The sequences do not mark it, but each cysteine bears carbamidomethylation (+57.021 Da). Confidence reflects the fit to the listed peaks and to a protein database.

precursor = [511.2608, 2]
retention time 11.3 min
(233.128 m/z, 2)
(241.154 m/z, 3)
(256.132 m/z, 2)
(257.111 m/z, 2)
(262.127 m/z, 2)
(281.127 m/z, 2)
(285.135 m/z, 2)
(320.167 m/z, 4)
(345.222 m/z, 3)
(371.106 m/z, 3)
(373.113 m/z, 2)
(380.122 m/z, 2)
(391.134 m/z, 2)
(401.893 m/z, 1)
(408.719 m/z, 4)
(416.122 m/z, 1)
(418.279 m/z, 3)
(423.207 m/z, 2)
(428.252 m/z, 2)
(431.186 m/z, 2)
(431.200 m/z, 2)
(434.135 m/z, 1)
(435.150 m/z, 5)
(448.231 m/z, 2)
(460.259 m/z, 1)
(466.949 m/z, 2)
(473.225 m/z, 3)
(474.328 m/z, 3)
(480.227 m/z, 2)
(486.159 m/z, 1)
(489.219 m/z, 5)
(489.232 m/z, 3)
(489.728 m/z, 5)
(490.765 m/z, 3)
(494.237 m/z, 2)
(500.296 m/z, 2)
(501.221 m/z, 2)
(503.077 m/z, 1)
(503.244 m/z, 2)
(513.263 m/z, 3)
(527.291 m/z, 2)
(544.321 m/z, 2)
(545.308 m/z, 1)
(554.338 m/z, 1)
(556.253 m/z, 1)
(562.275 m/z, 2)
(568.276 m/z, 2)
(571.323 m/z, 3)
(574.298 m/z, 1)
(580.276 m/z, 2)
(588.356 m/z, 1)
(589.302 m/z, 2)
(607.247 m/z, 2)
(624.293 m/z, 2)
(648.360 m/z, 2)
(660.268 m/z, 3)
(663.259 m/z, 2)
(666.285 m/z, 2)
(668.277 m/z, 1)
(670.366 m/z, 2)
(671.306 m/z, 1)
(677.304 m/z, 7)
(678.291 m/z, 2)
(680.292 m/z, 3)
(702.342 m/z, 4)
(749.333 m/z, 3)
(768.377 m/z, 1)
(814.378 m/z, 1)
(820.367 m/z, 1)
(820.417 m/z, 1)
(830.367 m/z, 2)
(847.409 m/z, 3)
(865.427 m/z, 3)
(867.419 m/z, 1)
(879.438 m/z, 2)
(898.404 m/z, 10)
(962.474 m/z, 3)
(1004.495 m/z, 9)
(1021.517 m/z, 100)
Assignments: 345.222 is y3, 460.259 is y4, 574.298 is y5, 702.342 is y6, 865.427 is y7, 320.167 is b2, 448.231 is b3, 562.275 is b4, 677.304 is b5, 847.409 is b7, 431.200 is b3-NH3, 660.268 is b5-NH3, 830.367 is b7-NH3, 1021.517 is precursor
Top hit: RYQNDAVR, 90%
Modifications: none
Elemental formula: C42H68N16O14
Error: -3.0 ppm
Explained intensity: 48%
From protein: DEAD-box RNA helicase-like protein (CCNA_01546, A0A0H3C896)
Residues: 198-205

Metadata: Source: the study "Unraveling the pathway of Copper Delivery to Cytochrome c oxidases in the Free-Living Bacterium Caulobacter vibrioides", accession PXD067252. The sample under study is from Caulobacter vibrioides NA1000. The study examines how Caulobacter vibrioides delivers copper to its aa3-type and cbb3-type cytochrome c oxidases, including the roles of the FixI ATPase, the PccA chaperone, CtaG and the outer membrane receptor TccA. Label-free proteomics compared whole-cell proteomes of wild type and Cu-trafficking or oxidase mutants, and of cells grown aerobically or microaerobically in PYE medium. Sample conditions: strain: NA1000; material: whole cells. The protein sample was treated with trypsin for digestion. Instrument = timsTOF Pro.